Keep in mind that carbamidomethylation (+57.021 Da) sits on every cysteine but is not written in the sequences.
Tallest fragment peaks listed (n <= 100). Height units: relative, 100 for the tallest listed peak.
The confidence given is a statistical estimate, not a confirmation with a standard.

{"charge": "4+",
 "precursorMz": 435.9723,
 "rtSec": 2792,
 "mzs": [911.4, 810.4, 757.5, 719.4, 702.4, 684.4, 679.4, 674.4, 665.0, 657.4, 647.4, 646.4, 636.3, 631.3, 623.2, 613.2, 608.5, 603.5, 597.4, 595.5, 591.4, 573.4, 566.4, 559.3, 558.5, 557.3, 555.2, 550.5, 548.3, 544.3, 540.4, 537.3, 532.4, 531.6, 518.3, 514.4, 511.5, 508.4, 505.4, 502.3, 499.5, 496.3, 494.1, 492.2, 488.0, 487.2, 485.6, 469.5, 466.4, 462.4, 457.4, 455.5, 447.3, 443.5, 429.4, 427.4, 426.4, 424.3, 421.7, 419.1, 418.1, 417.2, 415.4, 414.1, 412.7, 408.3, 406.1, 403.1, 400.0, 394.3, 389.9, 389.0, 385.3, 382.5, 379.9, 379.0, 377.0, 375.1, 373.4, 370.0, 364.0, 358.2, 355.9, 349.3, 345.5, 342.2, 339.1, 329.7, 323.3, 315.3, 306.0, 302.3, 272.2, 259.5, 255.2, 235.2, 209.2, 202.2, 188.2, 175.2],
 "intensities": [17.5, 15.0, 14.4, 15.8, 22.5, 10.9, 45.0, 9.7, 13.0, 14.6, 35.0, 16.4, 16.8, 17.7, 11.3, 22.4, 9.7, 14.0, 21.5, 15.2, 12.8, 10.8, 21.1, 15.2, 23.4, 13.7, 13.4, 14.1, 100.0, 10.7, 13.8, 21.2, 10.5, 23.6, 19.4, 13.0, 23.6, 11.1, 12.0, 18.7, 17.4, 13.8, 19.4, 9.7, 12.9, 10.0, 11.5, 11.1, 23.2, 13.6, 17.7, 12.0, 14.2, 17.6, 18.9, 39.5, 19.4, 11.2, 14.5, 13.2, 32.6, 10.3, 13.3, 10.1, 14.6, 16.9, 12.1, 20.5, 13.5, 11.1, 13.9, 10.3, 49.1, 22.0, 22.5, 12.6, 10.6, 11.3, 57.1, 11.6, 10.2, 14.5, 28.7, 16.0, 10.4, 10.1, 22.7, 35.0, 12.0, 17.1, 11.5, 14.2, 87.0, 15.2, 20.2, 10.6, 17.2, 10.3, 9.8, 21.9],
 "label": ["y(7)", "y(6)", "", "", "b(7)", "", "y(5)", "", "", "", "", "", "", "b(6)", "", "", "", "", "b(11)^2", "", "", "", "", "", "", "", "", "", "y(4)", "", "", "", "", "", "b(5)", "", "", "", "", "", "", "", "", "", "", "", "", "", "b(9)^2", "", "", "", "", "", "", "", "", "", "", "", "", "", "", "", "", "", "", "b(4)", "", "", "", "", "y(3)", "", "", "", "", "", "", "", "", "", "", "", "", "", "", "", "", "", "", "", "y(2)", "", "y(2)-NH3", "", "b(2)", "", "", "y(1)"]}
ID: AHGHDLAKTMMYIPR, confident, 99%
Explained intensity: 27% | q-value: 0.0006 | Protein match: Cytochrome c oxidase subunit 4 (COX4I1, A0ABM5EUH3) | Protein's organism: Pogona vitticeps

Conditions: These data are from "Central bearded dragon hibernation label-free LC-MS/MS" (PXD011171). Taxon: Pogona vitticeps. Digestion of the proteins employed trypsin. Note that the instrument was Orbitrap Fusion Lumos. Fragment tolerance: 0.5 m/z.